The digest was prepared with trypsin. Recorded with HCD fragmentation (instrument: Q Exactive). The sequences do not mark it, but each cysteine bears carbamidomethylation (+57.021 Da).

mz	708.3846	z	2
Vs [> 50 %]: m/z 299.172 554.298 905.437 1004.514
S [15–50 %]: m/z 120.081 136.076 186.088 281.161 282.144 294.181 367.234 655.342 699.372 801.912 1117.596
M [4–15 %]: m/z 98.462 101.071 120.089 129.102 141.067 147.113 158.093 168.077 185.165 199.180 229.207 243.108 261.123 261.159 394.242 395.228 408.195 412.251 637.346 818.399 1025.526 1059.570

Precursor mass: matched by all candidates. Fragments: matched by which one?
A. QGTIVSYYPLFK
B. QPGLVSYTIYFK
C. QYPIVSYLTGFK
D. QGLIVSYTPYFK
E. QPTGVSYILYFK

The answer is D. Matched b and y ions: 3 for A, 2 for B, 2 for C, 11 for D and 2 for E.

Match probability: 0.99
Peak labels: 101.07 is a1; 120.08 is imm F; 129.10 is y1-H2O; 136.08 is imm Y; 147.11 is y1; 158.09 is a2; 168.08 is b2-H2O; 186.09 is b2; 261.12 is int PY; 281.16 is b3-H2O; 282.14 is b3-NH3; 294.18 is y2; 299.17 is b3; 394.24 is b4-H2O; 395.23 is b4-NH3; 408.20 is int PYF; 412.25 is b4; 554.30 is y4; 637.35 is y5-H2O; 655.34 is y5; 699.37 is precursor-H2O²⁺; 818.40 is y6; 905.44 is y7; 1004.51 is y8; 1117.60 is y9